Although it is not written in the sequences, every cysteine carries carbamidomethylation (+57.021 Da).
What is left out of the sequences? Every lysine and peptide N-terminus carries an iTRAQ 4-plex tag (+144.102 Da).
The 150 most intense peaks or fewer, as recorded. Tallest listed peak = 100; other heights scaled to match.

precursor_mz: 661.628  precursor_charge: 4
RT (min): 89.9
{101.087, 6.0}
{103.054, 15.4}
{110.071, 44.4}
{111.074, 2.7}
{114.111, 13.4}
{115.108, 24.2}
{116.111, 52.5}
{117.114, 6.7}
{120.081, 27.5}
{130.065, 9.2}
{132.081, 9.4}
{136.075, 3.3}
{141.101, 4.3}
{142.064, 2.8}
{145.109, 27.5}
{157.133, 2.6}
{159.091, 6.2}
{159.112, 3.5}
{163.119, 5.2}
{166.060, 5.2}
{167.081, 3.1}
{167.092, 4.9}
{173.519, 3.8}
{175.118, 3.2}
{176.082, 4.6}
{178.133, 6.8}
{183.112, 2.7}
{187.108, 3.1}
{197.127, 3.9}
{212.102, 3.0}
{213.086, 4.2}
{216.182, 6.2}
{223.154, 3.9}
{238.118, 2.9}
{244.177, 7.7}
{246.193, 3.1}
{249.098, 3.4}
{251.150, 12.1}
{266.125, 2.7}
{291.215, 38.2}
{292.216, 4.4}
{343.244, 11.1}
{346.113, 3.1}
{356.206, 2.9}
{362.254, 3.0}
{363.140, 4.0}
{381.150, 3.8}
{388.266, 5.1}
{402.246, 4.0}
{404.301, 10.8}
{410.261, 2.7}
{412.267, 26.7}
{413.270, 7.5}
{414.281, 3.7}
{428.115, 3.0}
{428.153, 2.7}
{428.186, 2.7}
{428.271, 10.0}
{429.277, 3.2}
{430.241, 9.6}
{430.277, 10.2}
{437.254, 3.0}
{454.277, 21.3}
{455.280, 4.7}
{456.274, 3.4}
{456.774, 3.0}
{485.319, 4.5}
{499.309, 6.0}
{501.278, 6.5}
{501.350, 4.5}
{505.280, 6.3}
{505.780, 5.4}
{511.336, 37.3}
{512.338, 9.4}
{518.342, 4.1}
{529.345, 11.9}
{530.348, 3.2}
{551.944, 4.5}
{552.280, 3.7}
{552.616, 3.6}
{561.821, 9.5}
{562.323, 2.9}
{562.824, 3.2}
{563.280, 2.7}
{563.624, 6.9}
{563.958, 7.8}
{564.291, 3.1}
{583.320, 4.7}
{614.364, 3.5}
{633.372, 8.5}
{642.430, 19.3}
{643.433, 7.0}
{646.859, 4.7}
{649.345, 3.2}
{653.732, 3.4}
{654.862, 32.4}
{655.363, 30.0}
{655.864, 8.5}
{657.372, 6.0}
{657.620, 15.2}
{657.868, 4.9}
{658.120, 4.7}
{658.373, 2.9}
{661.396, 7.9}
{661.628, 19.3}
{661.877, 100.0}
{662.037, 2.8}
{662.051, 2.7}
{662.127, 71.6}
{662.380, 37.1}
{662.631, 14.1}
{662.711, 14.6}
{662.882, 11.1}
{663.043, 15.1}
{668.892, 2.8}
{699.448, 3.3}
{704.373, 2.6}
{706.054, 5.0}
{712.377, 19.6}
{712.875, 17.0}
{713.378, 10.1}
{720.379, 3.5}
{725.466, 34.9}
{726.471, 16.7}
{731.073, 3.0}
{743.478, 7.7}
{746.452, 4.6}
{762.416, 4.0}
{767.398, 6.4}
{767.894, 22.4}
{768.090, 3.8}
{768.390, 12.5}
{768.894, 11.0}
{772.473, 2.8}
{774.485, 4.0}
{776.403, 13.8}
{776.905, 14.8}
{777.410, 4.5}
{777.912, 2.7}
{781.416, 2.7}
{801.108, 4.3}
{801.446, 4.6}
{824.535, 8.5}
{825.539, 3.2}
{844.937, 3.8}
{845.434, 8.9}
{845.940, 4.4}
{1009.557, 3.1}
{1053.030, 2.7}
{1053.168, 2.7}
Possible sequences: {"VVSVLTVLHQDWLN(-17.03)GKEYK": "75%"}
Explained peaks: 291.215 y1, 454.277 y2, 583.320 y3, 1009.557 y6, 505.280 y6 2+, 561.821 y7 2+, 654.862 y8 2+, 712.377 y9 2+, 776.403 y10 2+, 844.937 y11 2+, 563.624 y11 3+, 244.177 b1, 343.244 b2, 430.277 b3, 529.345 b4, 642.430 b5, 743.478 b6, 437.254 y2-NH3, 767.398 y10-H2O 2+, 767.894 y10-NH3 2+, 412.267 b3-H2O, 511.336 b4-H2O, 725.466 b6-H2O, 824.535 b7-H2O, 216.182 a1, 501.350 a4, 657.372 precursor-NH3 4+, 661.628 precursor 4+, 159.112 internal-VS-CO, 187.108 internal-VS, 223.154 internal-LH-CO, 251.150 internal-LH, 266.125 internal-HQ, 381.150 internal-HQD, 402.246 internal-KE, 110.071 immonium H, 136.075 immonium Y, 159.091 immonium W, 145.109 intact tag, 114.111 reporter, 115.108 reporter, 116.111 reporter, 117.114 reporter, 111.074 immonium H M+1, 292.216 y1 M+1, 413.270 b3-H2O M+1, 455.280 y2 M+1, 505.780 y6 2+ M+1, 512.338 b4-H2O M+1, 530.348 b4 M+1, 562.323 y7 2+ M+1, 562.824 y7 2+ M+2, 563.958 y11 3+ M+1, 564.291 y11 3+ M+2, 643.433 b5 M+1, 655.363 y8 2+ M+1, 655.864 y8 2+ M+2, 657.620 precursor-NH3 4+ M+1, 657.868 precursor-NH3 4+ M+2, 658.120 precursor-NH3 4+ M+3, 712.875 y9 2+ M+1, 713.378 y9 2+ M+2, 726.471 b6-H2O M+1, 768.390 y10-NH3 2+ M+1, 768.894 y10-NH3 2+ M+2, 776.905 y10 2+ M+1, 777.410 y10 2+ M+2, 777.912 y10 2+ M+3, 825.539 b7-H2O M+1

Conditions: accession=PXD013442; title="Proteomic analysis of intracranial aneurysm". The sample was obtained from Homo sapiens. Proteins were digested with trypsin. Spectra were acquired by HCD fragmentation; the instrument was LTQ Orbitrap.